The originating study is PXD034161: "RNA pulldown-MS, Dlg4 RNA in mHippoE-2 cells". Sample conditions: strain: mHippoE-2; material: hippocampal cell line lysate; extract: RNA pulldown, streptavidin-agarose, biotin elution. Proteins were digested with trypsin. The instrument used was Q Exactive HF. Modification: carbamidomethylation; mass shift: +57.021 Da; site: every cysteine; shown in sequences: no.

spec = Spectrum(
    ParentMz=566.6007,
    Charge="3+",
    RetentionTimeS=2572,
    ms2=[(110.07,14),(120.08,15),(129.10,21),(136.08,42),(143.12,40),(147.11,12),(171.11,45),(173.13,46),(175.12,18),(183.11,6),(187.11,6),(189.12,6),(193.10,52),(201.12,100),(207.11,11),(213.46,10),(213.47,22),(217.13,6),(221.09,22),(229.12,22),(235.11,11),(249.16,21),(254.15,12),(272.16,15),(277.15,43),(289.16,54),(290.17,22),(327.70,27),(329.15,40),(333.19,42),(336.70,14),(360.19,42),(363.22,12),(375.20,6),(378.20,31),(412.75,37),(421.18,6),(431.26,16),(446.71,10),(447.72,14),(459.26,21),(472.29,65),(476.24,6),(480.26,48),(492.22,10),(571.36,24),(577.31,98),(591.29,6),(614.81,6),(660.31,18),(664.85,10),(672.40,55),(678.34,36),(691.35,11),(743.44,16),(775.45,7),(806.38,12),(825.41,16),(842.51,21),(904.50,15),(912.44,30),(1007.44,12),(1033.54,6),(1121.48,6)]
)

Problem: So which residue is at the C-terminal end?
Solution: Residue: arginine (R).

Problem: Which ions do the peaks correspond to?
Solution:
175.12 → y1+
333.19 → y3+
480.26 → y4+
577.31 → y5+
289.16 → y5++
691.35 → y6+
806.38 → y7+
254.15 → b3+
591.29 → b6+
446.71 → b9++
1007.44 → b10+
1121.48 → b11+
660.31 → b7-H2O+
421.18 → int PGHE
492.22 → int PGHEA
110.07 → immonium H
120.08 → immonium F

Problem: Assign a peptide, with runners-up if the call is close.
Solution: VPGHEASVDDNPFGTR
Confidence in the match: 99%

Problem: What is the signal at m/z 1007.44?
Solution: The ion observed at m/z 1007.44 is b10+. It represents the first 10 residues (VPGHEASVDD), charge 1+.

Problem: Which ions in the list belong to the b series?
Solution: b3, b6, b9, b10 and b11.

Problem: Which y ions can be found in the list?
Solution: y1, y3, y4, y5, y6 and y7.